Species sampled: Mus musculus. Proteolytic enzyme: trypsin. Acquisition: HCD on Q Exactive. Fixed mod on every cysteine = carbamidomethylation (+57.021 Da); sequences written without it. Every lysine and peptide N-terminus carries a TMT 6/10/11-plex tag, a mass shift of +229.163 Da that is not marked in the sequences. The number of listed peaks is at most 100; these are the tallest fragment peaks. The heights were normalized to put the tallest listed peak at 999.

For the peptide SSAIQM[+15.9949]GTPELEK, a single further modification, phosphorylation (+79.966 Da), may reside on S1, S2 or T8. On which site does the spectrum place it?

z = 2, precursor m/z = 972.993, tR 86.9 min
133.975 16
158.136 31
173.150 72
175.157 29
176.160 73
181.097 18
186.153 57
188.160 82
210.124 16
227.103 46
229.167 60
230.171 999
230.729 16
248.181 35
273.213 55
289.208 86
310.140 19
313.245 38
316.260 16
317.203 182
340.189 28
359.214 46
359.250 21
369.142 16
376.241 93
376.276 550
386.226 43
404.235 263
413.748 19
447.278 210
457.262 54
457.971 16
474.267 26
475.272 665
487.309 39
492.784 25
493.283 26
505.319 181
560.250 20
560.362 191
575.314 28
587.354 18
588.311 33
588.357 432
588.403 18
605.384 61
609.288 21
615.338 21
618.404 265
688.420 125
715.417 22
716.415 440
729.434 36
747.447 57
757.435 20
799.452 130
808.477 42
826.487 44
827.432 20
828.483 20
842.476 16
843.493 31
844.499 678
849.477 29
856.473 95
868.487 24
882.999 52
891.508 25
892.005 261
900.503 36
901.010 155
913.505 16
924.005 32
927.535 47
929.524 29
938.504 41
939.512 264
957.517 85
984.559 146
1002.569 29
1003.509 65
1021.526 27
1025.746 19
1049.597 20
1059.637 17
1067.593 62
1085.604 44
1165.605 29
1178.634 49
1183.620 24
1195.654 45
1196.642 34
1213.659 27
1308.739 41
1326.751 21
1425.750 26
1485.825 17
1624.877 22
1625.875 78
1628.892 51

T8, not S2, is consistent with b3 at 475.272, b4 at 588.357 and b5 at 716.415. The modification must be on T8, not on S1, to fit b3 at 475.272, b4 at 588.357 and b5 at 716.415. The site is T8, that is, SSAIQM[+15.9949]GT[+79.9663]PELEK.

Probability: 99%
Annotation: 227.103 PE internal, 230.171 tag ion, 289.208 a1, 317.203 b1, 340.189 PEL internal, 359.250 y1-NH3, 376.241 a2, 376.276 y1, 386.226 b2-H2O, 404.235 b2, 447.278 a3, 457.262 b3-H2O, 475.272 b3, 487.309 y2-H2O, 492.784 y7-H3PO4++, 493.283 y7-H3PO4++ M+1, 505.319 y2, 560.362 a4, 588.357 b4, 618.404 y3, 688.420 a5, 716.415 b5, 729.434 y4-H2O, 747.447 y4, 799.452 b6-CH4SO, 826.487 y5-H2O, 844.499 y5, 856.473 b7-CH4SO, 924.005 precursor-H3PO4++, 927.535 y6-H3PO4, 984.559 y7-H3PO4, 1003.509 b8-H3PO4